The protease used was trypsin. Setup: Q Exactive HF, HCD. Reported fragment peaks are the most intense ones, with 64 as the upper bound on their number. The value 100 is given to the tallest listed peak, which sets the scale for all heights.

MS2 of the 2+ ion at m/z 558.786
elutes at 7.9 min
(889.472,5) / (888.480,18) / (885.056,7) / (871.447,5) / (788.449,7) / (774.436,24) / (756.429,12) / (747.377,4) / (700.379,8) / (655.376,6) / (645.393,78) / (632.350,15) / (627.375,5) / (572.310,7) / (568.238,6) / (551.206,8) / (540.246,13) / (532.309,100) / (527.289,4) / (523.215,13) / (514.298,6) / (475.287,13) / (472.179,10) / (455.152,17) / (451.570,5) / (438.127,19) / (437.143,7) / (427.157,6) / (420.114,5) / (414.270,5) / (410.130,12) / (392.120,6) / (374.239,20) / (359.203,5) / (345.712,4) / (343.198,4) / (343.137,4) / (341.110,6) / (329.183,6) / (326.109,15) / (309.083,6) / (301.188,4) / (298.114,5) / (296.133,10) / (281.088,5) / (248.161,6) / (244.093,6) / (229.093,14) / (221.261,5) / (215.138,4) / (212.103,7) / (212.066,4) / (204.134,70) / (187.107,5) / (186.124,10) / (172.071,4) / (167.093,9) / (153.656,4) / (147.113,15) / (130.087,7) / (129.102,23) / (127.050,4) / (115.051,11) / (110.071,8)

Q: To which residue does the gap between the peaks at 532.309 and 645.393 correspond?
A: That is a gap of 113.084, so it matches leucine or isoleucine (L/I) (residue mass 113.084).

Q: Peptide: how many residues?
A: 12 residues in total.

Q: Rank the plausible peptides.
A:
1) GGNNELGTAVGK (confidence 99%)

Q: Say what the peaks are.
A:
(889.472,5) none / (888.480,18) y9 / (885.056,7) none / (871.447,5) y9-NH3 / (788.449,7) none / (774.436,24) y8 / (756.429,12) y8-H2O / (747.377,4) none / (700.379,8) none / (655.376,6) none / (645.393,78) y7 / (632.350,15) none / (627.375,5) none / (572.310,7) none / (568.238,6) b6-NH3 / (551.206,8) none / (540.246,13) none / (532.309,100) y6 / (527.289,4) none / (523.215,13) none / (514.298,6) y6-H2O / (475.287,13) y5 / (472.179,10) b5 / (455.152,17) b5-NH3 / (451.570,5) none / (438.127,19) none / (437.143,7) none / (427.157,6) none / (420.114,5) none / (414.270,5) none / (410.130,12) none / (392.120,6) none / (374.239,20) y4 / (359.203,5) none / (345.712,4) none / (343.198,4) int. LGTA / (343.137,4) b4 / (341.110,6) none / (329.183,6) int. GTAV / (326.109,15) b4-NH3 / (309.083,6) none / (301.188,4) none / (298.114,5) none / (296.133,10) none / (281.088,5) none / (248.161,6) none / (244.093,6) int. NE / (229.093,14) b3 / (221.261,5) none / (215.138,4) none / (212.103,7) none / (212.066,4) b3-NH3 / (204.134,70) y2 / (187.107,5) y2-NH3 / (186.124,10) y2-H2O / (172.071,4) int. GN / (167.093,9) none / (153.656,4) none / (147.113,15) y1 / (130.087,7) y1-NH3 / (129.102,23) y1-H2O / (127.050,4) none / (115.051,11) b2 / (110.071,8) none

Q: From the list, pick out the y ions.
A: y1, y2, y4, y5, y6, y7, y8 and y9.

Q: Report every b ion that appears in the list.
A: b2, b3, b4 and b5.

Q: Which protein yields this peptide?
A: Large ribosomal subunit protein eL30 (RPL30, P14120), residues 72 to 83.

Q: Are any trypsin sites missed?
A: Zero missed sites.